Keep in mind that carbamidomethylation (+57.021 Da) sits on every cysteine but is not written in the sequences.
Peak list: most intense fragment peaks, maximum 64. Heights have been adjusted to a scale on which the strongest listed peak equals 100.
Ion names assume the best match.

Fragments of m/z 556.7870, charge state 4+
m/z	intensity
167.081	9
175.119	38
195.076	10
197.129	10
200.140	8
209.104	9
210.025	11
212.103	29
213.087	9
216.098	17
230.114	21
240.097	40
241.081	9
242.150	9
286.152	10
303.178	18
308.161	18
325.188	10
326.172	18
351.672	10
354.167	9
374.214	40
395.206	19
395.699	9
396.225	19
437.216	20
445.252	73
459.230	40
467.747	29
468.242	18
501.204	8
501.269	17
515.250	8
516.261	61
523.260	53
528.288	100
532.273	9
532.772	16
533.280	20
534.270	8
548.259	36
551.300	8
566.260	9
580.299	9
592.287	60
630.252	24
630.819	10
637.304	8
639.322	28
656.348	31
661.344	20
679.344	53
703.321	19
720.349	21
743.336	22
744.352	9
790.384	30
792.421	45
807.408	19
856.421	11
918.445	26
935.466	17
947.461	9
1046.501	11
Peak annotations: 175.12 -> y1, 209.10 -> internal-AH, 212.10 -> b2-H2O, 213.09 -> b2-NH3, 216.10 -> internal-TN, 230.11 -> b2, 242.15 -> internal-QL, 286.15 -> y2-NH3, 303.18 -> y2, 325.19 -> b3-H2O, 326.17 -> b3-NH3, 374.21 -> y3, 395.21 -> b7-H2O 2+, 395.70 -> b7-NH3 2+, 396.23 -> b4-H2O, 445.25 -> y4, 459.23 -> b8-H2O 2+, 468.24 -> b8 2+, 523.26 -> b9-H2O 2+, 528.29 -> y5-CH4SO, 532.27 -> b9 2+, 533.28 -> b5-H2O, 534.27 -> b5-NH3, 551.30 -> b5, 580.30 -> b10-NH3 2+, 592.29 -> y5, 630.82 -> b11-NH3 2+, 639.32 -> b11 2+, 656.35 -> y6-CH4SO, 661.34 -> b6-H2O, 679.34 -> b6, 703.32 -> y6-NH3, 720.35 -> y6, 790.38 -> b7-NH3, 807.41 -> b7, 918.45 -> b8-NH3, 935.47 -> b8, 947.46 -> y8, 1046.50 -> b9-NH3
Top candidate: QTIAHQQQQLTNLQM(+15.99)AAQR (99%)
Mods: oxidation on M15
Chemical formula: C91H154N32O31S
Monoisotopic mass: 2223.1178 Da
Precursor mass error: +0.5 ppm
Matched intensity: 68%
Bonds covered: 13 of 18
Source protein: Isoform 2 of Poly(U)-binding-splicing factor PUF60 (PUF60, Q9UHX1-2)
Protein positions: 86-104
Protein's organism: Homo sapiens
Order taken from the database: Q1-T2, I3-H5, L10-T11, N12-L13

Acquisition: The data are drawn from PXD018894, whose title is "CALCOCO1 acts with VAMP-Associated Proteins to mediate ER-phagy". Organism: Homo sapiens. Experimental condition: strain: Flp-In T-REx HEK293; material: cell lysate; genotype: stable expression of EGFP-CALCOCO1; treatment: bait: EGFP-CALCOCO1; extract: GFP immunoprecipitate. Peptides were produced with trypsin as the protease. Instrument = Q Exactive; fragmentation = HCD.